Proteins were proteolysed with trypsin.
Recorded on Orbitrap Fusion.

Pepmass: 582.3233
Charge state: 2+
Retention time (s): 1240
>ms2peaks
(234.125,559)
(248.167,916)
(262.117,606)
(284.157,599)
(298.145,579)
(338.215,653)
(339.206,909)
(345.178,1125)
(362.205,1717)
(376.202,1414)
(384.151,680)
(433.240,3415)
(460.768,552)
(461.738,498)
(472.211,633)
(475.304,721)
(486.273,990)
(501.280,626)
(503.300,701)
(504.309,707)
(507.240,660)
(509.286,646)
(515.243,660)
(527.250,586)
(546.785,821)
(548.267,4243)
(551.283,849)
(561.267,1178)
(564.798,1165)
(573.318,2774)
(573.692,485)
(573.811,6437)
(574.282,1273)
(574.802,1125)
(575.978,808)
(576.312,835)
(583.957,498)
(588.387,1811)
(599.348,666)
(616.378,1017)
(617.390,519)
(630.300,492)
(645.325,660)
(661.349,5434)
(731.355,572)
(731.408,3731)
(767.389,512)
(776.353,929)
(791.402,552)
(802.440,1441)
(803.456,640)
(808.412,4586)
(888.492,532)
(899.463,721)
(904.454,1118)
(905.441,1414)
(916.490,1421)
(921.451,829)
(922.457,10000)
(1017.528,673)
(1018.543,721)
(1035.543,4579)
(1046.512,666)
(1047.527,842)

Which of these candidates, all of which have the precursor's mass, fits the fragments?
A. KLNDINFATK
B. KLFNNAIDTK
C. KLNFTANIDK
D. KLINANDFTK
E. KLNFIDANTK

Candidate E. b and y ion matches: 6 for A, 7 for B, 7 for C, 5 for D and 14 for E.

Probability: 0.99
Explained peaks: y3 at 362.205, y4 at 433.240, y5 at 548.267, y6 at 661.349, y7 at 808.412, y8 at 922.457, y8 2+ at 461.738, y9 at 1035.543, b4 at 503.300, b5 at 616.378, b6 at 731.408, b7 at 802.440, b8 at 916.490, b9 at 1017.528, y3-NH3 at 345.178, y7-NH3 at 791.402, y8-H2O at 904.454, y8-NH3 at 905.441, b3-H2O at 338.215, b3-NH3 at 339.206, b4-NH3 at 486.273, b5-NH3 at 599.348, b8-NH3 at 899.463, a4 at 475.304, a5 at 588.387, a8 at 888.492, parent-H2O 2+ at 573.318, parent-NH3 2+ at 573.811, int(NF-CO) at 234.125, int(NF) at 262.117